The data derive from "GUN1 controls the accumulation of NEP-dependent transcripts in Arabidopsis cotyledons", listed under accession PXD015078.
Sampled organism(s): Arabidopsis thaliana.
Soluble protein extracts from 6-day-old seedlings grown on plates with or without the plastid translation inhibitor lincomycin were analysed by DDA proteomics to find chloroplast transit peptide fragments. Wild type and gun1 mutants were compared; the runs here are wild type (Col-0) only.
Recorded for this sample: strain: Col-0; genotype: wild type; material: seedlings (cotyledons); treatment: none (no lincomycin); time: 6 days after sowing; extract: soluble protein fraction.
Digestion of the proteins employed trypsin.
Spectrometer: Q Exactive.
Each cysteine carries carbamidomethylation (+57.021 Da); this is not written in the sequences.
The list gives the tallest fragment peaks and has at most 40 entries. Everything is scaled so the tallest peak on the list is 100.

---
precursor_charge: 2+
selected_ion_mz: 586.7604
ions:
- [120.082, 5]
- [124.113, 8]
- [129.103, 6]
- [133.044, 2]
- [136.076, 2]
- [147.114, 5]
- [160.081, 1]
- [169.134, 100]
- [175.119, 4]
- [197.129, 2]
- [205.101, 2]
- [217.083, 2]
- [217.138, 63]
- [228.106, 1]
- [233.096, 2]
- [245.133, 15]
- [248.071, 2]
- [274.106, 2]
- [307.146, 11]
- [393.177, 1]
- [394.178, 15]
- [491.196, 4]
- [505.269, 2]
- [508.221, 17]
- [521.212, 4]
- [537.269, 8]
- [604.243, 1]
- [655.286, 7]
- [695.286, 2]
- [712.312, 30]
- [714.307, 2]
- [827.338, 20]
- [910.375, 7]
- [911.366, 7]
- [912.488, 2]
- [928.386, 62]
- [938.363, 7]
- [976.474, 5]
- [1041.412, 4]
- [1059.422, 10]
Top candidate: LMTDGFNSCK
How sure: secure
Chemical formula: C48H77N13O17S2 | Precursor mass error: +5.2 ppm | Share of listed intensity explained: 67% | Taxon: Arabidopsis thaliana | Residues the ladder does not order: none
Explained peaks: a2 217.138 | y8 928.386 | y6 712.312 | y7 827.338 | y4 508.221 | y3 394.178 | b2 245.133 | y2 307.146 | y9 1059.422 | y5 655.286 | y8-NH3 911.366 | y8-H2O 910.375 | y1-H2O 129.103 | y1 147.114 | imm. F 120.082 | y4-NH3 491.196 | y9-H2O 1041.412 | y9-H2O^2 521.212 | int MT 233.096 | int MT-CO 205.101 | y6-NH3 695.286 | int TD 217.083 | imm. C(cam) 133.044 | int SC 248.071 | int TDG 274.106